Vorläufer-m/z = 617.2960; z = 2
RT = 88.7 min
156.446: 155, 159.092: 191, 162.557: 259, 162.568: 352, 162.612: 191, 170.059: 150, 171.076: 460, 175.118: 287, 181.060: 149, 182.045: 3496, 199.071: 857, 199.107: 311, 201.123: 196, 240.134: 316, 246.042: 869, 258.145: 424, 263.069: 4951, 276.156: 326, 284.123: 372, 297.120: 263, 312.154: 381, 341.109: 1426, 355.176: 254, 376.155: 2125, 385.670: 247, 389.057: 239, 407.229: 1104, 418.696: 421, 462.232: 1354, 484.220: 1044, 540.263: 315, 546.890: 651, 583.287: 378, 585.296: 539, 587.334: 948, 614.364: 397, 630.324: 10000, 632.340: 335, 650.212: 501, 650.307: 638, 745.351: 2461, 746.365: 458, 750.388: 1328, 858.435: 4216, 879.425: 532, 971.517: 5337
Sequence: DM[+15.9949]LLDPAWEK
Chance of being right: 99%
Molecular formula: C55H84N12O18S; Error: +2.2 ppm; Matched intensity: 67%; Cleavages seen: 6 of 9; Precursor neutral mass: 1232.577 Da; Order taken from the database: D1-M2, P6-A7, E9-K10
Marked peaks: 159.092 imm(W); 199.071 b2-CH4SO; 258.145 y2-H2O; 263.069 b2; 276.156 y2; 284.123 int DPA; 312.154 b3-CH4SO; 355.176 int PAW; 376.155 b3; 462.232 y3; 484.220 int PAWE; 540.263 b5-CH4SO; 585.296 precursor-CH4SO++; 630.324 y5; 745.351 y6; 858.435 y7; 971.517 y8

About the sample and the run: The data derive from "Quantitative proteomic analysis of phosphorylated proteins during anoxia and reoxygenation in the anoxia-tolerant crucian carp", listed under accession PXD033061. The analysed material came from Carassius carassius. Recorded for this sample: material: brain; extract: phosphopeptides (TiO2 enrichment). Protease for the digest: trypsin. Instrument | Q Exactive.